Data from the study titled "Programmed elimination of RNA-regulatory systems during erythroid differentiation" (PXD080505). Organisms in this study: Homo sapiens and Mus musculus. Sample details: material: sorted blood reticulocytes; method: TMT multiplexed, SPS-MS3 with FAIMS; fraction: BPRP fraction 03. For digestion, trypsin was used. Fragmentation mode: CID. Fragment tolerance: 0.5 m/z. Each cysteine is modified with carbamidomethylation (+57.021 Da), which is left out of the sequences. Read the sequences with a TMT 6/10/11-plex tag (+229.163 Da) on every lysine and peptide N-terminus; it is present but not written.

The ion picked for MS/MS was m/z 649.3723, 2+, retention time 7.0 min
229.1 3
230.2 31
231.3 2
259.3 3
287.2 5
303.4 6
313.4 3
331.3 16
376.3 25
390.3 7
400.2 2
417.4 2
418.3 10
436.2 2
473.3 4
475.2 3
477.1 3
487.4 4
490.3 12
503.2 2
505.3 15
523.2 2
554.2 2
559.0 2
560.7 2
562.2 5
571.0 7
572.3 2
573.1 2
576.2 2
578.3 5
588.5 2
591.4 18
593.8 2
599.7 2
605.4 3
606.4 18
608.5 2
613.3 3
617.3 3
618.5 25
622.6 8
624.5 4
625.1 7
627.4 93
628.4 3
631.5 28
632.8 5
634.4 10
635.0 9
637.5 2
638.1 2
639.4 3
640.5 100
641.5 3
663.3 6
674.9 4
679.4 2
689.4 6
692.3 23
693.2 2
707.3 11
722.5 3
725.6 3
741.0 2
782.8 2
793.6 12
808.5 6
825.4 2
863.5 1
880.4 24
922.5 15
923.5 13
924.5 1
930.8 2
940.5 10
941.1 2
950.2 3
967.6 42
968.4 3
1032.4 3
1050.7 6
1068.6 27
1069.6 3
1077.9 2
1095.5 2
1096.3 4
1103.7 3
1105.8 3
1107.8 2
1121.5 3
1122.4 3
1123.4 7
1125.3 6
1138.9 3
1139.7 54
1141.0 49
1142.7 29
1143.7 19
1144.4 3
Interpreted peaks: 376.3 (y1); 490.3 (y2); 591.4 (y3); 692.3 (y4); 793.6 (y5); 880.4 (y6); 967.6 (y7); 331.3 (b1); 418.3 (b2); 505.3 (b3); 606.4 (b4); 707.3 (b5); 808.5 (b6); 922.5 (b7); 473.3 (y2-NH3); 400.2 (b2-H2O); 487.4 (b3-H2O); 689.4 (b5-H2O); 390.3 (a2); 679.4 (a5); 640.5 (p-H2O++); 693.2 (y4 isotope); 968.4 (y7 isotope)
Matches:
#1 TSSTTTNK, near certain, 99%
Mods: only the fixed ones
Chemical formula: C48[13C]8H98N12[15N]2O20
Precursor error: +0.7 ppm
Intensity explained: 39%
Bond coverage: 7 of 7
Measured neutral mass: 1296.730 Da
Residues whose order the peaks leave open: none